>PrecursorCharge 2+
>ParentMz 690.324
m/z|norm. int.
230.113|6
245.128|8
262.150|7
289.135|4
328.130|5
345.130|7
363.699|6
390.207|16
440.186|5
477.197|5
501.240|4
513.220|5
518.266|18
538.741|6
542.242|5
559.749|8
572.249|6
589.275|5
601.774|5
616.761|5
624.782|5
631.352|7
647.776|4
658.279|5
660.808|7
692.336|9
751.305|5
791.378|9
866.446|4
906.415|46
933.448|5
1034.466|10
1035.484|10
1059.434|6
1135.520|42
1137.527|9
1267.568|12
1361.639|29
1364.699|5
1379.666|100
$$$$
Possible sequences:
1) LMTQDC[Carbamidomethyl]LQQSR	secure
Elemental formula: C54H94N18O20S2; Calculated monoisotopic mass: 1378.6333 Da; Share of listed intensity explained: 41%; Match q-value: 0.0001; Residues the ladder does not order: L1-M2, S10-R11
Interpreted peaks: internal TQ 230.113; b2 245.128; y2 262.150; y3 390.207; y4-NH3 501.240; y4 518.266; y9-NH3++ 559.749; b5 589.275; y10-H2O++ 624.782; y5 631.352; y6 791.378; y7 906.415; y8 1034.466; y9 1135.520

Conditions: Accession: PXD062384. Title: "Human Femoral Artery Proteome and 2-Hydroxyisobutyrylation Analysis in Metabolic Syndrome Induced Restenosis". The origin of the sample is Homo sapiens. Enzymatic digestion was performed using trypsin. Instrument used: timsTOF Pro. Where isotope peaks gave a fragment's charge, it was converted to its singly charged m/z.